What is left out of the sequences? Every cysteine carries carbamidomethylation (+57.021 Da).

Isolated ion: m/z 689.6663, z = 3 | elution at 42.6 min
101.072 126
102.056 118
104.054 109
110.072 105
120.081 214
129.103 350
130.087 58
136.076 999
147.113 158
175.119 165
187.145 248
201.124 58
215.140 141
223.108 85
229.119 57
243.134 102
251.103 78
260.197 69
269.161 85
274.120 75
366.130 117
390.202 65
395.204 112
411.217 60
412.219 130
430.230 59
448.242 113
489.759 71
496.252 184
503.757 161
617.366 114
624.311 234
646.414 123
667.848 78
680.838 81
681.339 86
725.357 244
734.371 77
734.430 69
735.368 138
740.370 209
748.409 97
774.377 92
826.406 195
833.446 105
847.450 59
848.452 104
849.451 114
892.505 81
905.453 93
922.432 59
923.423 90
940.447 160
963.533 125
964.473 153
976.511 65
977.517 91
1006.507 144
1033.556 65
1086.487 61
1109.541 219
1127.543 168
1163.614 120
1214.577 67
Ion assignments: 101.072: immonium Q, 102.056: immonium E, 104.054: immonium M, 120.081: immonium F, 136.076: immonium Y, 175.119: y1, 201.124: int(EV-CO), 215.140: int(IE-CO), 229.119: int(EV), 243.134: int(IE), 390.202: int(FIE), 395.204: y3, 496.252: y4, 617.366: b5, 624.311: y5, 725.357: y6, 748.409: b6, 826.406: y7, 922.432: y8-H2O, 923.423: y8-NH3, 940.447: y8, 964.473: b8, 1086.487: y9-NH3, 1109.541: b9-H2O, 1127.543: b9
Likeliest peptide: KFIEVMSEYNTTQTGYR (0.99)
Modified residues: none
Elemental formula: C91H139N23O30S
Calculated mass: 2065.9779 Da
Precursor mass error: -0.4 ppm
Intensity explained: 50%
Bond coverage: 10 of 16
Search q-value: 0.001
Residues the ladder does not order: K1-V5, S7-E8, G15-Y16

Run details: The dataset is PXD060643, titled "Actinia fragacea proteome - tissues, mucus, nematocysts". The sample was taken from Actinia fragacea. Enzymatic digestion was performed using trypsin. Measured on Q Exactive HF (HCD).